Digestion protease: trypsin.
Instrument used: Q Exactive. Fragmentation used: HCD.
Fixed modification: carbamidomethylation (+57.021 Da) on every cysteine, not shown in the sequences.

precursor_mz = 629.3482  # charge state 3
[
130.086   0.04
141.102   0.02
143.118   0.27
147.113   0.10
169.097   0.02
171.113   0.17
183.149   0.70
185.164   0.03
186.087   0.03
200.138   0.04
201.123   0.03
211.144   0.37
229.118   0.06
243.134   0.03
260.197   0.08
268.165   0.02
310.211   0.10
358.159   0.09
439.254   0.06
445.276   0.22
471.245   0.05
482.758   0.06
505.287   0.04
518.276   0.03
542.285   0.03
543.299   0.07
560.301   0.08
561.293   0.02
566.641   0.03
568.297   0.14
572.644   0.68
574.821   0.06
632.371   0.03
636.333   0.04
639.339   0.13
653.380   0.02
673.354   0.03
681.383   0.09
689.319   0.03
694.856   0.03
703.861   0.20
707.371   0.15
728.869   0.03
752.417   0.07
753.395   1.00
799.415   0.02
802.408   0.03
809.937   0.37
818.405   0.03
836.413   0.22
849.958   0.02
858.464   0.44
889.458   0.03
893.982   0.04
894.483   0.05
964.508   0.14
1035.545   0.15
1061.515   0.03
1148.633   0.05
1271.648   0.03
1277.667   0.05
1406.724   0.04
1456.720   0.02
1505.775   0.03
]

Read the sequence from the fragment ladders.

The precursor at m/z 629.3482 with charge 3+ has a neutral mass of 1885.023 Da.

y ions, from the C-terminus, starting at water plus a proton (19.018):
y1 147.113: +128.095 = K
y2 260.197: +113.084 = L/I
y4 445.276: +185.079 = a gap that fits A + N, or G + Q (order open)
y5 560.301: +115.025 = D
y6 707.371: +147.070 = F
y7 836.413: +129.042 = E
y8 964.508: +128.095 = K
y9 1035.545: +71.037 = A
y10 1148.633: +113.088 = L/I
y11 1277.667: +129.034 = E
y12 1406.724: +129.057 = E
y13 1505.775: +99.051 = V
From the final y ion to the whole peptide (MH+): 380.26 = residues left unassigned

Beginning at a proton (1.007), read the b ions from the N-terminus:
b2 171.113: +170.106 = a gap that fits A + V, or G + L/I (order open)
b3 268.165: +97.052 = P

Across the two ladders, b 268.165 to the complement of y 1505.775: 113.10 = L/I

From these steps alone: <gap 170.106>PLVEELAKEFD<gap 185.079>LK. I and L are not distinguished.

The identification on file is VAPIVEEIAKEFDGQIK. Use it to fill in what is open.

170.106 = VA (calculated 170.106)
185.079 = GQ (calculated 185.080)
The whole peptide comes to 1885.020 Da, against 1885.023 measured.

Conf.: almost certain, 99%
Fragment annotation: 753.395 y13²⁺, 183.149 PI-CO internal, 572.644 y15³⁺, 858.464 y15²⁺, 809.937 y14²⁺, 211.144 PI internal, 143.118 a2, 445.276 y4, 836.413 y7, 703.861 y12²⁺, 171.113 b2, 1035.545 y9, 707.371 y6, 568.297 PIVEE internal, 964.508 y8, 639.339 y11²⁺, 147.113 y1, 310.211 PIV internal, 681.383 PIVEEI internal, 358.159 VEE internal, 560.301 y5, 260.197 y2, 574.821 y10²⁺, 439.254 PIVE internal, 482.758 y8²⁺, 229.118 VE internal, 1148.633 y10, 471.245 IVEE internal, 894.483 y16²⁺ isotope, 1277.667 y11, 893.982 y16²⁺, 130.086 y1-NH3, 1406.724 y12, 200.138 AK internal, 818.405 y7-H2O, 518.276 y9²⁺, 694.856 y12-H2O²⁺, 243.134 EI internal, 186.087 GQ internal, 201.123 VE-CO internal, 1505.775 y13, 141.102 AP-CO internal, 268.165 b3, 169.097 AP internal